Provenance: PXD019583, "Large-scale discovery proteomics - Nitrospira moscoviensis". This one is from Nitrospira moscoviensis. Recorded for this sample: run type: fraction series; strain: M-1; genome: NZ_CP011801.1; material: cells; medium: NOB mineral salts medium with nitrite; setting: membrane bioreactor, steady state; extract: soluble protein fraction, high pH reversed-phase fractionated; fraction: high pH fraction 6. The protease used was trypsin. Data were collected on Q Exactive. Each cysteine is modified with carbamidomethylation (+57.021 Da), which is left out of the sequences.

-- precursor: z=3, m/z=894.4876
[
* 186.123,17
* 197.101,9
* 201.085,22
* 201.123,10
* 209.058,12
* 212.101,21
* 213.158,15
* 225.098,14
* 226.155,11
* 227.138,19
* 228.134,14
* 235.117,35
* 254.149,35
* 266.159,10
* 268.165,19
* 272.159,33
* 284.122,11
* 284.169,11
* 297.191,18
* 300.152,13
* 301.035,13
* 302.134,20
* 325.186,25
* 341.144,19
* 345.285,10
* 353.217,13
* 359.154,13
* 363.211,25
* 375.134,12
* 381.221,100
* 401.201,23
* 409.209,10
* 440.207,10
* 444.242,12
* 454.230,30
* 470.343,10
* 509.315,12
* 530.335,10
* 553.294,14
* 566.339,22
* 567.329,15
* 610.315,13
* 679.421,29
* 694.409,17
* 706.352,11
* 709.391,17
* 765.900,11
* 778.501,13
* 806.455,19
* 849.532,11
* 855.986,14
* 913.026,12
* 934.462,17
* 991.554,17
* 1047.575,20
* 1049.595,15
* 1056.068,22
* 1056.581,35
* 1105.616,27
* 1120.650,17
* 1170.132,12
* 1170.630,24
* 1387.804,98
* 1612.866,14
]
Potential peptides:
  LGTAEVESALVSHPAVAEAAVIGKPHK | 99%
Modifications: none | Chemical formula: C119H197N33O37 | Precursor mass error: -5.2 ppm | Explained intensity: 72% | Bond coverage: 17 of 26 | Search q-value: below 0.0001 | Protein: Acetate--CoA ligase (acsA, A0A0K2GF43) | Protein positions: 524-550 | Species: Nitrospira moscoviensis
Matched peaks: y3 381.22, y14 1387.80, HP internal 235.12, b3-18 254.15, b3 272.16, b5-18 454.23, y6 679.42, y22^2 1105.62, b4-18 325.19, y3-18 363.21, y23^2 M+1 1170.63, TAEV internal 401.20, AE internal 201.09, y21^2 1056.07, y5 566.34, y21-17^2 1047.58, TAE internal 302.13, PAV internal 268.17, y16^2 806.46, y20^2 991.55, y14^2 694.41, GK internal 186.12, y11 1120.65, y10 1049.60, LV internal 213.16, y17^2 855.99, b6-18 553.29, SH internal 225.10, AEV internal 300.15, GTAE internal 359.15, y7 778.50, y23^2 1170.13, y4 509.32, y2 284.17, TAE-18 internal 284.12, y8 849.53, KP internal 226.16, y2-18 266.16, SH-28 internal 197.10